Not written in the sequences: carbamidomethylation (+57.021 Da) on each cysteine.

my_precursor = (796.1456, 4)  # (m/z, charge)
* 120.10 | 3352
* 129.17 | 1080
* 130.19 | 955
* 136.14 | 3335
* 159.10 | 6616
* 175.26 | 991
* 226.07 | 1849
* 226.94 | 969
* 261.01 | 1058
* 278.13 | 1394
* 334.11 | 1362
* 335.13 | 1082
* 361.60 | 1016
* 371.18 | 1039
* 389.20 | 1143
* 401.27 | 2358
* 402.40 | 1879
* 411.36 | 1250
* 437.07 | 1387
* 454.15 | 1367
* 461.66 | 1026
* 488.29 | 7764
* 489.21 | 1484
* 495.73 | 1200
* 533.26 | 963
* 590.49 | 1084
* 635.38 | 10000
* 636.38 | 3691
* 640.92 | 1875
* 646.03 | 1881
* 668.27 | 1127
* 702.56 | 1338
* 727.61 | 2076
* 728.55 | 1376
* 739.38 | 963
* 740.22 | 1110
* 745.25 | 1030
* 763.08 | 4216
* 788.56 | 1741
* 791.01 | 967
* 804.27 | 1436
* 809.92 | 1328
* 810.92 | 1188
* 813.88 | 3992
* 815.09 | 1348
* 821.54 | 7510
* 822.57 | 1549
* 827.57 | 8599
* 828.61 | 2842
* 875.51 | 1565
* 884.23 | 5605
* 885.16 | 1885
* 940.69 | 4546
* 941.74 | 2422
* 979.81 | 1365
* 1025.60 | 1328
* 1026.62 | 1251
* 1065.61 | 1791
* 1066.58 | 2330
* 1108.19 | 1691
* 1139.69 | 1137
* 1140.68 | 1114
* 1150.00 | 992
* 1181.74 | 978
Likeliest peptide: GAAHLKDQLMPQYAELIYNGFWFSPER
P(correct): 0.99
Close rivals: none close
Molecular formula: C148H213N37O40S; Calculated monoisotopic mass: 3180.5491 Da; Precursor error: +1.3 ppm; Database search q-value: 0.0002; Measured neutral mass: 3180.553 Da
Fragment ions: 120.10 (immonium F), 129.17 (b2), 136.14 (immonium Y), 159.10 (immonium W), 175.26 (y1), 401.27 (y3), 411.36 (b8^2+ or y6^2+), 488.29 (y4), 489.21 (y4 isotope), 533.26 (b10^2+), 635.38 (y5), 636.38 (y5 isotope), 646.03 (b12^2+), 727.61 (b13^2+), 763.08 (b14^2+), 821.54 (y6 or b8), 827.57 (b15^2+), 884.23 (b16^2+), 940.69 (b17^2+), 1025.60 (y8), 1065.61 (b10), 1139.69 (y9)

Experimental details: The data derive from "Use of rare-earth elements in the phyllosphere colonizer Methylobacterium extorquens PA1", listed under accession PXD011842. Source organism: Methylorubrum extorquens PA1. Conditions of this sample: strain: PA1; material: bacterial cells. Enzymatic digestion was performed using trypsin. Setup: Orbitrap Fusion, HCD. Fragment m/z values are accurate only to about 0.5.